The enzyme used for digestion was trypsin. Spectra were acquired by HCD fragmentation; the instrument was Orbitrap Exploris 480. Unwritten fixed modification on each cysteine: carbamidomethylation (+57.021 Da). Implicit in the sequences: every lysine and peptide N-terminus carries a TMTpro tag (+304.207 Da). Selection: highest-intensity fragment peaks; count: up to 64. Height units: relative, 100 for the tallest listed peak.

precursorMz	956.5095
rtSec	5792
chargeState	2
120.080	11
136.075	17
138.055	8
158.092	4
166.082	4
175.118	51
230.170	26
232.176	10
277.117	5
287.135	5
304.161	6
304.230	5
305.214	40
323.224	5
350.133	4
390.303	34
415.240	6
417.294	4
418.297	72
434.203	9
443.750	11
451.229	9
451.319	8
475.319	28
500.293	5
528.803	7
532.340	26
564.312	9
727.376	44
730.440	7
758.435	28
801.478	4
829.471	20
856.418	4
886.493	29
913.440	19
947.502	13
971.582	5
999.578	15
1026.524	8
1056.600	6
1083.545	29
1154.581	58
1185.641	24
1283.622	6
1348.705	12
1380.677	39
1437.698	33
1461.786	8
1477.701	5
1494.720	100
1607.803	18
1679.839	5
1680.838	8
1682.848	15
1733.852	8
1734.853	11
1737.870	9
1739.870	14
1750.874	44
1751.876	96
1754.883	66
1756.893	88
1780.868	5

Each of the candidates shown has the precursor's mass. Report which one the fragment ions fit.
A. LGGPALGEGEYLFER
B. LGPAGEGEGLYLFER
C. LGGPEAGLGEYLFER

LGGPEAGLGEYLFER, labeled C.

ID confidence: 99%
Labelled peaks: imm. F at 120.080, imm. Y at 136.075, y1-NH3 at 158.092, y1 at 175.118, internal FE at 277.117, y2-NH3 at 287.135, y2 at 304.161, cleaved tag at 305.214, internal GEY at 350.133, a1 at 390.303, b1 at 418.297, y3-NH3 at 434.203, y3 at 451.229, b2 at 475.319, b3 at 532.340, y4 at 564.312, y5 at 727.376, a5 at 730.440, b5 at 758.435, a6 at 801.478, b6 at 829.471, y6 at 856.418, b7 at 886.493, y7 at 913.440, parent-H2O++ at 947.502, a8 at 971.582, b8 at 999.578, y8 at 1026.524, b9 at 1056.600, y9 at 1083.545, y10 at 1154.581, b10 at 1185.641, y11 at 1283.622, b11 at 1348.705, y12 at 1380.677, y13 at 1437.698, b12 at 1461.786, y14-NH3 at 1477.701, y14 at 1494.720